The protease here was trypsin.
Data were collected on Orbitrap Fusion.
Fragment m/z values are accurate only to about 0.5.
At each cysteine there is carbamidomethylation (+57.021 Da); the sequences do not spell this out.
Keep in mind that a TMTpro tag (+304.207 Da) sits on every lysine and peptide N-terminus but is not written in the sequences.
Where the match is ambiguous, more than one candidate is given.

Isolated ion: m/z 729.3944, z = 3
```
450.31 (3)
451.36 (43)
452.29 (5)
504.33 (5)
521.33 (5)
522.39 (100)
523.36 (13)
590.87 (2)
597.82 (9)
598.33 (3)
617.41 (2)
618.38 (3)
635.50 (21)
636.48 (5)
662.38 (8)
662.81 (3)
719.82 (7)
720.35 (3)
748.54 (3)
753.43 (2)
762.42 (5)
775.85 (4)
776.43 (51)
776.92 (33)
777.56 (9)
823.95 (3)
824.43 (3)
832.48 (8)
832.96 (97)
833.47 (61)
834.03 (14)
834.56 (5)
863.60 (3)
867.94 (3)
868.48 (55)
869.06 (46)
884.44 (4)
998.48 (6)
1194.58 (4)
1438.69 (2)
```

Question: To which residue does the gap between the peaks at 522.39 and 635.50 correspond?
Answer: A residue mass of 113.08, that of leucine or isoleucine (L/I), matches the observed gap of 113.11.

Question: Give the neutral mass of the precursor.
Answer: 2185.161 Da, the result of (m/z minus 1.00728) times 3.

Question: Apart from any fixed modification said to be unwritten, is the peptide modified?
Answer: Negative.

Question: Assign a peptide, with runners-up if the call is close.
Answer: TMSEMGGPVEDLIAK
Probability: 0.99

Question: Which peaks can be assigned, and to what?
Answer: 451.36 -> y1, 452.29 -> y1 isotope, 504.33 -> y2-H2O, 522.39 -> y2, 523.36 -> y2 isotope, 597.82 -> b9²⁺, 617.41 -> y3-H2O, 618.38 -> y3-NH3, 635.50 -> y3, 636.48 -> y3 isotope, 662.38 -> b10²⁺, 719.82 -> b11²⁺, 748.54 -> y4, 753.43 -> b4, 776.43 -> b12²⁺, 823.95 -> b13-H2O²⁺, 832.96 -> b13²⁺, 863.60 -> y5, 868.48 -> b14²⁺, 884.44 -> b5, 998.48 -> b7, 1194.58 -> b9, 1438.69 -> b11

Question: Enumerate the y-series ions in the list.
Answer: y1, y2, y3, y4 and y5.

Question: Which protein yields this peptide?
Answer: Cathepsin D (IFITM10, A0A5F7ZK31), residues 35 to 49 (not unique: other genes encoding it, 1).